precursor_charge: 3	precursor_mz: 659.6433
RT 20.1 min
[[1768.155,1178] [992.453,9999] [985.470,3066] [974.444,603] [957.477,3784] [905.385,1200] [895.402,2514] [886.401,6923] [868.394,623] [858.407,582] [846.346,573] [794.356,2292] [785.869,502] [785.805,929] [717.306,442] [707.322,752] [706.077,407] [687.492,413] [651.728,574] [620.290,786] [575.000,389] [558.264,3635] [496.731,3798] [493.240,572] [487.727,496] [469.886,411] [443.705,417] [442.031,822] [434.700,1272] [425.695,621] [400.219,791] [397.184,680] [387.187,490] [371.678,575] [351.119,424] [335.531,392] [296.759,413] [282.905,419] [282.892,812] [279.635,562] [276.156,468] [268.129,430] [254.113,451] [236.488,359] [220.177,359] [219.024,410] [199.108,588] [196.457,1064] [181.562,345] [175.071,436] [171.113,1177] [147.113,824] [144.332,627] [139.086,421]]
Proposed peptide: ARDSQPSSGVPTSSSQEEK (prob. 0.99)
Modified residues: none | Molecular formula: C78H129N25O35 | Precursor mass error: -0.1 ppm | Matched intensity: 74% | Bonds covered: 10 of 18 | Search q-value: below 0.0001 | Neutral mass: 1975.908 Da
Explained peaks:
ion	m/z
y9	992.453
b9	886.401
y9^2	496.731
a10	957.477
b5	558.264
b10	985.470
y8	895.402
y7	794.356
b9-H2O^2	434.700
internal-PT-CO	171.113
y1	147.113
y5	620.290
y6	707.322
b9-H2O	868.394
y9-H2O	974.444
internal-PT	199.108
a9	858.407
b7^2	371.678
b10^2	493.240
b5^2	279.635
y9-H2O^2	487.727
y3-H2O	387.187
y2	276.156
internal-SS	175.071
b9^2	443.705

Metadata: This sample is of Sparus aurata origin. Conditions of this sample: material: skin mucus; treatment: hypoxia. Protein digestion was performed with trypsin. Mass spectrometer: Q Exactive.